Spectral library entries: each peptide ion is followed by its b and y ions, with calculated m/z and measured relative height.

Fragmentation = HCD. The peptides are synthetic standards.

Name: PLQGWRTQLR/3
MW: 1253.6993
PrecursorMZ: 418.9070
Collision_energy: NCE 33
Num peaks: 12
175.119 310 y1
211.144 70 b2
288.203 40 y2
337.209 10 y5 2+
339.203 20 b3
416.262 30 y3
430.248 40 y6 2+
458.759 320 y7 2+
484.259 20 b8 2+
517.309 100 y4
522.789 819 y8 2+
579.331 999 y9 2+

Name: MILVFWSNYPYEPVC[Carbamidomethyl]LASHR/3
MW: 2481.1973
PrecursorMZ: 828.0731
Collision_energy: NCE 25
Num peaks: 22
175.119 30 y1
245.132 310 b2
358.216 410 b3
399.210 20 y3
457.284 140 b4
470.247 80 y4
604.353 70 b5
616.298 20 y10 2+
664.824 260 y11 2+
743.362 50 y6
746.356 120 y12 2+
790.432 20 b6
803.378 160 y13 2+
846.894 480 y14 2+
939.483 210 y8
939.933 689 y15 2+
1013.467 999 y16 2+
1063.002 440 y17 2+
1068.526 40 y9
1119.544 410 y18 2+
1154.570 40 b9
1328.642 270 y11

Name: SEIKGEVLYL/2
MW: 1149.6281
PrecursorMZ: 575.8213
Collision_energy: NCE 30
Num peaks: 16
132.102 270 y1
217.082 110 b2
295.165 759 y2
330.166 50 b3
372.200 20 b7 2+
408.249 20 y3
428.742 20 b8 2+
458.261 30 b4
510.274 20 b9 2+
515.282 20 b5
644.325 150 b6
743.393 529 b7
821.477 30 y7
856.477 999 b8
934.561 50 y8
1019.541 150 b9

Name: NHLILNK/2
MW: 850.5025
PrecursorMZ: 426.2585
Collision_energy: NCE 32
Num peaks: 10
147.113 300 y1
252.109 999 b2
261.156 450 y2
365.193 809 b3
369.237 140 y6 2+
374.240 190 y3
478.277 310 b4
487.324 160 y4
591.361 120 b5
600.408 190 y5

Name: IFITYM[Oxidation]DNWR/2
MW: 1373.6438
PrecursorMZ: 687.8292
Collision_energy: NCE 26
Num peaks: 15
175.119 50 y1
261.160 929 b2
361.198 50 y2
374.244 130 b3
450.687 80 y6 2+
475.241 40 y3
501.211 80 y7 2+
557.753 340 y8 2+
590.268 90 y4
631.287 120 y9 2+
737.304 220 y5
900.367 460 y6
1001.415 999 y7
1114.499 729 y8
1261.567 100 y9